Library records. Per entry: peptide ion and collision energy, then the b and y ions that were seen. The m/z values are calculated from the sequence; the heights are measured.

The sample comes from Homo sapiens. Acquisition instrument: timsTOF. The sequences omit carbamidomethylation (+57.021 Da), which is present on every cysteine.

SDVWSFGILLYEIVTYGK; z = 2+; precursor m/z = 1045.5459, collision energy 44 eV
468.245 / 100 (y4)
575.246 / 81 (b5)
722.314 / 83 (b6)
779.336 / 35 (b7)
809.440 / 42 (y7)
1085.588 / 33 (y9)
1198.672 / 60 (y10)
1602.878 / 67 (y14)

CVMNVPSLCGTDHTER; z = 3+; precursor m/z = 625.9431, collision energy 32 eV
260.106 / 8 (b2)
391.147 / 5 (b3)
405.209 / 11 (y3)
488.201 / 12 (y8(2+))
505.190 / 13 (b4)
542.268 / 14 (y4)
544.743 / 7 (y9(2+))
588.259 / 20 (y10(2+))
604.258 / 12 (b5)
636.786 / 100 (y11(2+))
657.295 / 9 (y5)
686.320 / 12 (y12(2+))
701.311 / 6 (b6)
743.341 / 13 (y13(2+))
758.343 / 8 (y6)
788.343 / 6 (b7)
808.861 / 12 (y14(2+))
815.364 / 12 (y7)
858.396 / 5 (y15(2+))
975.395 / 8 (y8)
1088.479 / 4 (y9)
1175.511 / 13 (y10)
1272.564 / 12 (y11)

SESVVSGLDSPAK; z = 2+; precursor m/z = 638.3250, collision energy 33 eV
304.114 / 100 (b3)
402.235 / 79 (y4)
403.182 / 56 (b4)
502.251 / 26 (b5)
589.283 / 65 (b6)
687.367 / 44 (y7)
774.399 / 42 (y8)
873.468 / 23 (y9)
972.536 / 55 (y10)
1059.568 / 20 (y11)